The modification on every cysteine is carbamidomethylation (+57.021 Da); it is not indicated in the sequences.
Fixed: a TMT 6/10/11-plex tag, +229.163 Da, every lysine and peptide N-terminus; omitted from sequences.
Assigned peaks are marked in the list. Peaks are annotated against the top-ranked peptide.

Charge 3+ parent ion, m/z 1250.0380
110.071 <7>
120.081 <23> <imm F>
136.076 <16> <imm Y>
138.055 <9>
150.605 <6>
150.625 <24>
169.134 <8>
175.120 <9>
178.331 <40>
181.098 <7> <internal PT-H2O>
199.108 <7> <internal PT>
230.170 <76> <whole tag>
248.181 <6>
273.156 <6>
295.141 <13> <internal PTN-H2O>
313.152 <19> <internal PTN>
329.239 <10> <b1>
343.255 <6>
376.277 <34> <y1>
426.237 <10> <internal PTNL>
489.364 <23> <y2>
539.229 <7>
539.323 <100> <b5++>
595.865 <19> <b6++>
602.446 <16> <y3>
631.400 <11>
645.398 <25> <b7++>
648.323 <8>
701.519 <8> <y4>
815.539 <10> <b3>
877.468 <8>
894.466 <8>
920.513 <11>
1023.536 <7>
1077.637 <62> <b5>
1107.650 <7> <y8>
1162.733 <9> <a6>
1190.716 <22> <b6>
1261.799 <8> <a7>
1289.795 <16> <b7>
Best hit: VEKFDLVPVPTNLYGDFFTGDAYVILK (fairly high)
Theoretical neutral mass: 3747.0784 Da
Mass error: +3.7 ppm
Matched intensity: 75%
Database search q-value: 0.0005
Source protein: Gelsolin (GSN, P06396)
Position in protein: 73-99
Taxon: Homo sapiens
Residues the ladder does not order: E2-K3, F4-D5, P8-T19, G20-Y23

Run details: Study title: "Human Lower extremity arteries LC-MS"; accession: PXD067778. Material from Homo sapiens was analysed. Sample details: material: lower extremity artery. Enzyme used for proteolysis: trypsin. Acquisition details: instrument TripleTOF 5600, fragmentation HCD.